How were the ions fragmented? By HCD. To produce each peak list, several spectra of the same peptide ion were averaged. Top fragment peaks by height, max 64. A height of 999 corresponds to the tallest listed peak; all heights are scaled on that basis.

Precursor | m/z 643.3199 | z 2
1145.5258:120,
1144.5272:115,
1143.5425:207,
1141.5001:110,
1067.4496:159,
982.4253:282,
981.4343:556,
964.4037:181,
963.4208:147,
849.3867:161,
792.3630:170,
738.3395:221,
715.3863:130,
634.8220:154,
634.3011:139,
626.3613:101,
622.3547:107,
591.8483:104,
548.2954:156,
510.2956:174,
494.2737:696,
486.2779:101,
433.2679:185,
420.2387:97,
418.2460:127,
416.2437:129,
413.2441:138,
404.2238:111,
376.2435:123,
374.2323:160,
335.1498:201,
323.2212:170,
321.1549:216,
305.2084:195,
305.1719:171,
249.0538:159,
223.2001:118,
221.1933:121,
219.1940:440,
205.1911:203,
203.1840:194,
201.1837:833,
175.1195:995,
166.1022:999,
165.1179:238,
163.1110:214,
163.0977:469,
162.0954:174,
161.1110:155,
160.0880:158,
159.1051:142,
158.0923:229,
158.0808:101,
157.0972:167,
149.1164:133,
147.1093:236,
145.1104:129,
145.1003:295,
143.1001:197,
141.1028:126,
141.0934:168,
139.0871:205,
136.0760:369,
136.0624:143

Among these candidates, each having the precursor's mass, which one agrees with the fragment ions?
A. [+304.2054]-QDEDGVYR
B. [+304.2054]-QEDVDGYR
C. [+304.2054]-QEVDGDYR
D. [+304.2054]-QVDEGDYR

Candidate A: [+304.2054]-QDEDGVYR.

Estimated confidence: high
Ions assigned:
136.08 → immonium Y
158.09 → y1-NH3
175.12 → y1
305.21 → cleaved tag
321.15 → y2-NH3
433.27 → b1
494.27 → y4
548.30 → b2
634.30 → p-H2O^2
738.34 → y6
792.36 → b4
849.39 → b5